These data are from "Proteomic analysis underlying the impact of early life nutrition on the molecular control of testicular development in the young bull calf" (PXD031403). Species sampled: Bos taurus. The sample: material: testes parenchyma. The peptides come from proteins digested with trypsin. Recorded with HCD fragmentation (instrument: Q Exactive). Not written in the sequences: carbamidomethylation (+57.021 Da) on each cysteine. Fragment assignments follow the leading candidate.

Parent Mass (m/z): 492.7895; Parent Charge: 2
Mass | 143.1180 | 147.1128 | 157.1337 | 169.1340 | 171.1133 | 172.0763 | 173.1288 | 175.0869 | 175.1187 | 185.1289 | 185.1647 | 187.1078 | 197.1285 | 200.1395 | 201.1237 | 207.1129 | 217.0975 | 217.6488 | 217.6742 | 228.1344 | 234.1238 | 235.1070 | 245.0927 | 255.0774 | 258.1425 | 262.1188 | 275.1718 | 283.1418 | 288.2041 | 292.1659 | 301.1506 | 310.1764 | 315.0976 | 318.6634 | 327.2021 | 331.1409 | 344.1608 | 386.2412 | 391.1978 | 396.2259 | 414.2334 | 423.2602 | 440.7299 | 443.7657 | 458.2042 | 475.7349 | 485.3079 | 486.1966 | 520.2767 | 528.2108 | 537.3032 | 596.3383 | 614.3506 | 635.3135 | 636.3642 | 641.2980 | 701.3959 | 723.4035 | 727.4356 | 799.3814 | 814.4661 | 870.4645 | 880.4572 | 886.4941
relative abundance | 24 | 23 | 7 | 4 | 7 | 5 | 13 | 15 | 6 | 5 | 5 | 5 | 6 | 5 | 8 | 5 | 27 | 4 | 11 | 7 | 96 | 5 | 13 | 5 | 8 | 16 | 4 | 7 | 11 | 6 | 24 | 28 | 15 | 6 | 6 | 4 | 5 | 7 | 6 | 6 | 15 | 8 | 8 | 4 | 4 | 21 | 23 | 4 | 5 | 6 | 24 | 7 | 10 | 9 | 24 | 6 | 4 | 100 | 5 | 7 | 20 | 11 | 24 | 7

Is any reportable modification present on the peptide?
Modifications to report: none.

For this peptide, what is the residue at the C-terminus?
Residue: lysine (K).

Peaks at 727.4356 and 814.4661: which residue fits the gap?
A gap of 87.0305 fits serine (S), residue mass 87.0320.

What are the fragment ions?
143.1180 [a2], 147.1128 [y1], 171.1133 [b2], 258.1425 [b3], 275.1718 [y2], 485.3079 [y4], 596.3383 [y5-H2O], 614.3506 [y5], 727.4356 [y6], 814.4661 [y7]

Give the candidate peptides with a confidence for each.
GLSLEPLQK - 99%

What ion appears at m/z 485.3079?
m/z: 485.3079 | Ion: y4 | Description: the last 4 residues (PLQK), charge 1+